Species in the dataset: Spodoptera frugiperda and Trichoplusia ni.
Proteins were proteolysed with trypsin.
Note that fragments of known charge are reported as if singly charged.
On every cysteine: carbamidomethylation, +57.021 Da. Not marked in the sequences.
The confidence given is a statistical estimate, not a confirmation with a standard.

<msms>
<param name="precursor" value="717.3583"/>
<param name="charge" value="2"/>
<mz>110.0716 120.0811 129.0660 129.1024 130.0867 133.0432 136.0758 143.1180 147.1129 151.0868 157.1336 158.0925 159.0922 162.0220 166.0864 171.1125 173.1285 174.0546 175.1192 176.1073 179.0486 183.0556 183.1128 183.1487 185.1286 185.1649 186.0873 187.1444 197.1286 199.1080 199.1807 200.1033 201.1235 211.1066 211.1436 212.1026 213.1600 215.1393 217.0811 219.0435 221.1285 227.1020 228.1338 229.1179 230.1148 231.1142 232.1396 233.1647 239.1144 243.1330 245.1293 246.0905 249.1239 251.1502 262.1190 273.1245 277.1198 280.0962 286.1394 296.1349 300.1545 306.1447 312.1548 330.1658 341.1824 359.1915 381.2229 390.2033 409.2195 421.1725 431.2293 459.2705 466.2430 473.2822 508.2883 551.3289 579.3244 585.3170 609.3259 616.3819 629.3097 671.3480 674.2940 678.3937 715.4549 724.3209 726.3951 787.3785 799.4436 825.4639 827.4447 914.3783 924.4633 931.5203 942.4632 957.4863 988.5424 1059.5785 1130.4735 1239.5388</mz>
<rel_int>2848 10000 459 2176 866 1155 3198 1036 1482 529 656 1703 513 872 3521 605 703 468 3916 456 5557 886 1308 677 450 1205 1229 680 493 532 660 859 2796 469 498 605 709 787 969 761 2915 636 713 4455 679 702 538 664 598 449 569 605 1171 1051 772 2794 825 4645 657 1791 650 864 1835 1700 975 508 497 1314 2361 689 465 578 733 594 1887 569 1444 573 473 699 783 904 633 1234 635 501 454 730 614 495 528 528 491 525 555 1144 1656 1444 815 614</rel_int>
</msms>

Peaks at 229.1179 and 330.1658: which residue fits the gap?
The separation is 101.0479, consistent with threonine (T) at residue mass 101.0477.

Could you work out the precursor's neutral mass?
(m/z − 1.00728) × 2 = 1432.702 Da.

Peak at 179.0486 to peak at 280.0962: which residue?
Delta = 101.0476; match: threonine (T) (residue mass 101.0477).

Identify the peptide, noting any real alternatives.
#1 IDTFGIGTHLVTC | 99%

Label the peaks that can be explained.
  179.0486 y1+
  280.0962 y2+
  629.3097 y5+
  787.3785 y7+
  957.4863 y9+
  229.1179 b2+
  330.1658 b3+
  942.4632 b9+
  211.1066 b2-H2O+
  312.1548 b3-H2O+
  924.4633 b9-H2O+
  201.1235 a2+
  228.1338 int GIG
  296.1349 int GTH
  306.1447 int TFG
  409.2195 int IGTH
  421.1725 int DTFG
  110.0716 imm. H
  120.0811 imm. F
  133.0432 imm. C(cam)

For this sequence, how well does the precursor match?
The m/z should be 717.3583 in theory, so the error is 0.0 ppm.